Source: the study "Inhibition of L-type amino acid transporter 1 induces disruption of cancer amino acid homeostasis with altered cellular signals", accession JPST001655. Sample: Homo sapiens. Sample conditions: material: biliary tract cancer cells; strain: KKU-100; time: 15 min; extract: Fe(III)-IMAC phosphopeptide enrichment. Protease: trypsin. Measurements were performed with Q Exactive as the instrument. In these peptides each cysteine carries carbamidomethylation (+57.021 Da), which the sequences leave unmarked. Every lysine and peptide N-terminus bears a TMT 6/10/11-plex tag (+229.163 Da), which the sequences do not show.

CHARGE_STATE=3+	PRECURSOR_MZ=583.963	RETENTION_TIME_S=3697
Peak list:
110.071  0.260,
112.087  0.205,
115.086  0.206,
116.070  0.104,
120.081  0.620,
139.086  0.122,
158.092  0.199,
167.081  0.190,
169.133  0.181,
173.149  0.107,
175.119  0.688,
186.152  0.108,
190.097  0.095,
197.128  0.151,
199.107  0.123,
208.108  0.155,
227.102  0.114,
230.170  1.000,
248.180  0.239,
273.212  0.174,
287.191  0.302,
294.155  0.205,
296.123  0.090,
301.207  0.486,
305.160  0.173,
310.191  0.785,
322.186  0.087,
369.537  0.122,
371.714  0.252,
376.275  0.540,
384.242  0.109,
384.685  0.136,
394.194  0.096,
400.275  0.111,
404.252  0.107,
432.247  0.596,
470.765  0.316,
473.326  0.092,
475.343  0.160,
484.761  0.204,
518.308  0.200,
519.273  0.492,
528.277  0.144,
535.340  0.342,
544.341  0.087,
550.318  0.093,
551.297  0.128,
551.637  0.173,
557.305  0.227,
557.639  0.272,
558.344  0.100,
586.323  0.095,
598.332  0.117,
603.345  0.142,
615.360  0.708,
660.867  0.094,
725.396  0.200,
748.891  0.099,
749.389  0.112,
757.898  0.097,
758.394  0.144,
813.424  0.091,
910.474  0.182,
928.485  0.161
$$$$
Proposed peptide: AMPGRPES[Phospho]PPVFR
Match probability: 99%
Other candidates: none
Chemical formula: C72[13C]4H122N20[15N]O22PS; Protein: KN motif and ankyrin repeat domain-containing protein 2 (KANK2, Q63ZY3); Residues: 368-380; Cleavage: one end was not made by the enzyme
Annotated peaks: 112.087 = imm. R-NH3, 120.081 = imm. F, 158.092 = y1-NH3, 175.119 = y1, 230.170 = tag ion, 273.212 = a1, 301.207 = b1, 305.160 = y2-NH3, 322.186 = y2, 371.714 = b5++, 404.252 = a2, 432.247 = b2, 484.761 = b7++, 518.308 = y4, 519.273 = b8-H3PO4++, 551.297 = precursor-H3PO4+++, 551.637 = precursor-H3PO4+++ M+1, 586.323 = b4, 598.332 = y5-NH3, 615.360 = y5, 725.396 = b5-NH3, 813.424 = y7-H3PO4, 910.474 = y8-H3PO4